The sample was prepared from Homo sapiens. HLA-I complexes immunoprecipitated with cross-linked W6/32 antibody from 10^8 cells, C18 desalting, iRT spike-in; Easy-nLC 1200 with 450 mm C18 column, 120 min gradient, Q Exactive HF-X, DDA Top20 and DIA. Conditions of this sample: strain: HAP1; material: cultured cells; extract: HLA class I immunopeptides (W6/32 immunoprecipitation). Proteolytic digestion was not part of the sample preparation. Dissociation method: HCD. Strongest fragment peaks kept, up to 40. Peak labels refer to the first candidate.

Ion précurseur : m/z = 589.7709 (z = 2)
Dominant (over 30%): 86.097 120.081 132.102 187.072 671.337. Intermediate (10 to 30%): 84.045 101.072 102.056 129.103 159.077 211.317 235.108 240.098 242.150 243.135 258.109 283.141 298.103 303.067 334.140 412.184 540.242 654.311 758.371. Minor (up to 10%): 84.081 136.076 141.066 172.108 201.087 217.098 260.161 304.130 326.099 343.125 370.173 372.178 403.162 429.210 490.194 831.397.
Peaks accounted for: y1 132.102, y2 260.161, y6 671.337, y7 758.371, b2 187.072, b3 334.140, y2-H2O 242.150, y2-NH3 243.135, y3-NH3 372.178, y6-NH3 654.311, b4-H2O 403.162, b5-H2O 490.194, a2 159.077, internal-FS-H2O 217.098, internal-FS 235.108, internal-QE-H2O 240.098, internal-QE 258.109, internal-PGQ 283.141, internal-SPGQ 370.173, internal-PGQE 412.184, internal-PGQEQ 540.242, imm(E-H2O) 84.045, imm(L/I) 86.097, imm(Q) 101.072, imm(E) 102.056, imm(F) 120.081
Peptide candidates: {"GEFSSPGQEQL": "secure"}
Molecular formula: C50H75N13O20
Calculated mass: 1177.5251 Da
Error: +1.8 ppm
Share of listed intensity explained: 82%
Cleavages seen: 6 of 10
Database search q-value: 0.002
Source protein: General transcription factor 3C polypeptide 1 (GTF3C1, Q12789)
Protein positions: 1933-1943
Species: Homo sapiens
Order not shown by the fragments: G1-E2, P6-E9